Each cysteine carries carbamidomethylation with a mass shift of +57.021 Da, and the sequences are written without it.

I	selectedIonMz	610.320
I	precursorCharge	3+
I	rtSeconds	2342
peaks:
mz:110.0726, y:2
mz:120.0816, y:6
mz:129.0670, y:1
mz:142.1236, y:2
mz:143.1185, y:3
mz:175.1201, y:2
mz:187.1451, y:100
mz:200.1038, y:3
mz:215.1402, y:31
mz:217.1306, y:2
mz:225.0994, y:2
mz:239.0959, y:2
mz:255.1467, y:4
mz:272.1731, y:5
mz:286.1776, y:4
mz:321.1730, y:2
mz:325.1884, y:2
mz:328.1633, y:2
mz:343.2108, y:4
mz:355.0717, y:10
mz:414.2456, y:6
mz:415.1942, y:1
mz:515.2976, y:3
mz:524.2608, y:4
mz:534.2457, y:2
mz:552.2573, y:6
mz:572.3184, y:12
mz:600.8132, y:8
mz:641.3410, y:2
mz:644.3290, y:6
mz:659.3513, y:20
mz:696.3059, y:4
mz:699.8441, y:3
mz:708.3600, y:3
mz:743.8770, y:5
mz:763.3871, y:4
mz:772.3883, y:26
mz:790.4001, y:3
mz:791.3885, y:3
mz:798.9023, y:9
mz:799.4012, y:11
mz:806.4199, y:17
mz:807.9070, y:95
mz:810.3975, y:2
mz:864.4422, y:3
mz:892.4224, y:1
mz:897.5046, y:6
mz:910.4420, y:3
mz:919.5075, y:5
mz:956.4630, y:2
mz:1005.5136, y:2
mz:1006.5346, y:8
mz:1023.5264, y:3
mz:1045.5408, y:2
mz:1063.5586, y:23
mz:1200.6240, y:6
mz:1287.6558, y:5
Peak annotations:
y1 +R: 175.1201
y2 +P: 272.1731
y3 +A: 343.2108
y4 +A: 414.2456
y5 +T: 515.2976
y6 +G: 572.3184
y7 +S: 659.3513
y8 +F: 806.4199
y9 +I: 919.5075
y10 +S: 1006.5346
y11 +G: 1063.5586
y12 +H: 1200.6240
y12^2+: 600.8132
y13 +S: 1287.6558
y13^2+: 644.3290
y16^2+ +GAQ: 772.3883
y17^2+ +A: 807.9070
y18^2+ +L: 864.4422
b2 +TL: 215.1402
b3 +A: 286.1776
b10: 910.4420
b11 +I: 1023.5264
b15^2+: 708.3600
b16^2+ +A: 743.8770
y2-NH3: 255.1467
y7-H2O: 641.3410
y7-H2O^2+: 321.1730
y11-H2O: 1045.5408
y16-H2O^2+: 763.3871
y17-H2O^2+: 798.9023
y17-NH3^2+: 799.4012
b4-H2O: 325.1884
b11-H2O: 1005.5136
b15-NH3^2+: 699.8441
a2: 187.1451
internal AG: 129.0670
internal AQ: 200.1038
internal SH: 225.0994
internal AGAQ: 328.1633
Imm-H: 110.0726
Imm-F: 120.0816
What it could be:
* TLAGAQSHGSIFSGTAAPR (very strong, 99%)
Modified residues: none
Formula: C78H125N25O26
Calculated monoisotopic mass: 1827.9228 Da
Cleavages seen: 16 of 18
Protein match: Neurogenic differentiation factor 1 (NEUROD1, Q13562)
Taxon: Homo sapiens
Measured neutral mass: 1827.938 Da
Order not fixed by the main ion series: G4-Q6

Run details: Source organism: Homo sapiens. For these spectra the fragmentation method was HCD.